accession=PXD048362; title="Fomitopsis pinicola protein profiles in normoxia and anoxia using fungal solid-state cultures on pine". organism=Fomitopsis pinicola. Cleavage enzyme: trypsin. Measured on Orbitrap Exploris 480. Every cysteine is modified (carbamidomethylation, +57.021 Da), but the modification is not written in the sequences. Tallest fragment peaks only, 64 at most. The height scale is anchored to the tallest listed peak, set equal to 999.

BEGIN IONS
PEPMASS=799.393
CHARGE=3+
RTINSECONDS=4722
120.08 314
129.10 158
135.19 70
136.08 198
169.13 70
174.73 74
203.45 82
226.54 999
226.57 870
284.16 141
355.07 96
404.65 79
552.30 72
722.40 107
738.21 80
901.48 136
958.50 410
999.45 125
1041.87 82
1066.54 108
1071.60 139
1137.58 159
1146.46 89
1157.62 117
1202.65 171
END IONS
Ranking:
1) YYKQESEAFLAENTVAEYLK	fairly confident
Formula: C110H162N24O36 | Theoretical neutral mass: 2395.1584 Da | Matched intensity: 23% | Bonds covered: 4 of 19 | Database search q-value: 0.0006 | From protein: Cullin-1 (FOMPIDRAFT_1024606, S8E0W2) | Position in protein: 234-253 | Order not shown by the fragments: Y1-A8, F9-L10, E12-A16, E17-K20
Explained peaks: {"552.30": "y4+", "1066.54": "y9+", "1137.58": "y10+", "999.45": "b8+", "129.10": "y1-H2O+", "120.08": "imm. F", "136.08": "imm. Y"}